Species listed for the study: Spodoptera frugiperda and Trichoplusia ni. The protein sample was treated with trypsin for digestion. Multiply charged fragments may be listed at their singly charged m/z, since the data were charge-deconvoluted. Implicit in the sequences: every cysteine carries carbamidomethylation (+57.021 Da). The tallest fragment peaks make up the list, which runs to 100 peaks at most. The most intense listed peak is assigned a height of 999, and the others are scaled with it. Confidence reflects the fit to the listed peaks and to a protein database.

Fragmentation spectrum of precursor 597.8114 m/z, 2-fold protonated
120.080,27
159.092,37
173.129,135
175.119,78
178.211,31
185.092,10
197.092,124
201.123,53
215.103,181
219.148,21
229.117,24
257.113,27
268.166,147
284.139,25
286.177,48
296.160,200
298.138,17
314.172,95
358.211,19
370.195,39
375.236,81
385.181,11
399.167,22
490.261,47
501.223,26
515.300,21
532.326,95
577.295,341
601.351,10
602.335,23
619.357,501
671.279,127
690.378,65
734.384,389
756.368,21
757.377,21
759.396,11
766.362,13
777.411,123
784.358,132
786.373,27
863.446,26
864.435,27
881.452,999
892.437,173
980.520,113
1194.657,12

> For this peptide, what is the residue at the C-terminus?
That is arginine (R).

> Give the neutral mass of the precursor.
1193.608 Da, calculated as (m/z − 1.00728) × 2.

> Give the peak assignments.
ion	m/z
F immonium	120.08
int(TV-CO)	173.13
y1	175.12
int(SP)	185.09
b2-H2O	197.09
int(TV)	201.12
b2	215.10
a3	286.18
b3-H2O	296.16
b3	314.17
int(PFI)	358.21
y4-NH3	515.30
y4	532.33
y5-H2O	601.35
y5-NH3	602.34
y5	619.36
y6	734.38
y7-H2O	863.45
y7	881.45
y8	980.52

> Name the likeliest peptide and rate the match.
(+42.01)-ATVFDSPFIR
Estimated confidence: 0.99

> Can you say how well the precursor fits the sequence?
From the calculated m/z, 597.8113, an error of +0.1 ppm follows.

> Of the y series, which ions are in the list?
y1, y4, y5, y6, y7 and y8.

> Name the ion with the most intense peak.
The signal at m/z 881.452 is annotated y7: the last 7 residues (FDSPFIR), charge 1+.

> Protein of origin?
SFRICE_037696 (LOC118264171, A0A2H1X3J3, Spodoptera frugiperda), residues 2 to 11 (not unique: other genes encoding it, 1).